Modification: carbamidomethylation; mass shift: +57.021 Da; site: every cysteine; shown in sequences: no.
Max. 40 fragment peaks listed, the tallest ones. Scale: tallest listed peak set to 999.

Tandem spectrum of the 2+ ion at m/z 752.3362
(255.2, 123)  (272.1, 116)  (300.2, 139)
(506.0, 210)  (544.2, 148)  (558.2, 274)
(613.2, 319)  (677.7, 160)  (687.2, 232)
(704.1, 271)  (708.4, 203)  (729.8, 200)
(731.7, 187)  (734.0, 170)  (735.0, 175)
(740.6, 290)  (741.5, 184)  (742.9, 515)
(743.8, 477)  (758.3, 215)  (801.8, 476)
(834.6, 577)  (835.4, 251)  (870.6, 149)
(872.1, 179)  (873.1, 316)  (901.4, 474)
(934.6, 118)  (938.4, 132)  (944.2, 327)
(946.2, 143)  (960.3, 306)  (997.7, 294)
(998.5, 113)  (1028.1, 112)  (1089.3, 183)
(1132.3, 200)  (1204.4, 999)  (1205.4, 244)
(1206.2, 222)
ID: WLDESDAEMELR(+10)
Probability: 0.99
Modified residues: a heavy SILAC label on R12
Formula: C57[13C]6H96N12[15N]4O24S
Monoisotopic mass: 1502.6587 Da
Error: -0.6 ppm
Matched intensity: 40%
Backbone bonds with an ion: 7 of 11
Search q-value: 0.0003
Protein match: Very-long-chain (3R)-3-hydroxyacyl-CoA dehydratase 3 (HACD3, Q9P035)
Position in protein: 110-121
Protein's organism: Homo sapiens
Measured neutral mass: 1502.658 Da
Stretches of unproven order: W1-L2, M9-R12
Marked peaks:
558.2	y4
687.2	y5
758.3	y6
873.1	y7
960.3	y8
1089.3	y9
1204.4	y10
300.2	b2
544.2	b4
946.2	b8
613.2	b5-18
272.1	a2
742.9	parent-18^2
1205.4	y10 13C

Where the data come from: The sample was sourced from Homo sapiens. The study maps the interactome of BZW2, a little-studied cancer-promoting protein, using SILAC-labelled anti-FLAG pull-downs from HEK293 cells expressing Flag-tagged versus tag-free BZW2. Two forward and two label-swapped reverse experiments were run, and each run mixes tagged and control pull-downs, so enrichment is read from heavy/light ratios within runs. Conditions of this sample: strain: HEK293; material: cells; genotype: stable BZW2 expression; extract: anti-FLAG immunoprecipitation. Digested with trypsin. Fragment spectra were generated by CID and measured on Orbitrap Fusion. Low-resolution MS/MS; allow 0.5 m/z on fragment masses.